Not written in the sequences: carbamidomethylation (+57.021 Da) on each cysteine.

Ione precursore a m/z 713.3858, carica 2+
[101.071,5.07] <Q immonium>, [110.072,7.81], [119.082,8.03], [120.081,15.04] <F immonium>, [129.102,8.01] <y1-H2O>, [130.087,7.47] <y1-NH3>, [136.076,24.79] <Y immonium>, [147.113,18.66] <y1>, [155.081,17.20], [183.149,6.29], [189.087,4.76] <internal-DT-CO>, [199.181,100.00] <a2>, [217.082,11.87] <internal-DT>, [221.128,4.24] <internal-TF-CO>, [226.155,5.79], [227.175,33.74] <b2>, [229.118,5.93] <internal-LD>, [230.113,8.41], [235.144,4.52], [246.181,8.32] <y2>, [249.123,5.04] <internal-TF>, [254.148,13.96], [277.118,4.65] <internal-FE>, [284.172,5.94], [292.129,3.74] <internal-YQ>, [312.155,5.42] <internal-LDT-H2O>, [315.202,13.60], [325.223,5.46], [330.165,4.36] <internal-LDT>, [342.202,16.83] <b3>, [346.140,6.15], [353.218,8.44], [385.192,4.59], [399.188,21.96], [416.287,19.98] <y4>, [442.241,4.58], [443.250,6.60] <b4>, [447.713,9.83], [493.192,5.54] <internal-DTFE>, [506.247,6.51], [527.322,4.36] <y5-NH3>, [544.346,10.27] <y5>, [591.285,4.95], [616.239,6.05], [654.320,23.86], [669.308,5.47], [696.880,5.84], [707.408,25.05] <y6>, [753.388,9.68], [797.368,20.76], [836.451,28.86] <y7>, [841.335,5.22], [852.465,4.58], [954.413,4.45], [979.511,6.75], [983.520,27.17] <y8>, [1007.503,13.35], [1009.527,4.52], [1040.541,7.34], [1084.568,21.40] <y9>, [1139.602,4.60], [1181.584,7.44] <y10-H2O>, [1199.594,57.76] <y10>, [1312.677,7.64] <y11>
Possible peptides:
#1 LLDTFEYQGLVK: 99%
Modified residues: none; Elemental formula: C67H104N14O20; Error: +1.3 ppm; Share of listed intensity explained: 64%; Cleavages seen: 10 of 11; Residues whose order the peaks leave open: G9-L10

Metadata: The sample derives from Homo sapiens. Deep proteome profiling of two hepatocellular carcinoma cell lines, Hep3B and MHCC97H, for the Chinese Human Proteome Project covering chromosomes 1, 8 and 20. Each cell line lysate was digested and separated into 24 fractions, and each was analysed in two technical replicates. Sample details: run type: fraction series; strain: Hep3B; material: cells; health: hepatocellular carcinoma; method: Q Exactive, data-dependent LC-MS/MS; fraction: fraction 11. Method used for fragmentation: HCD.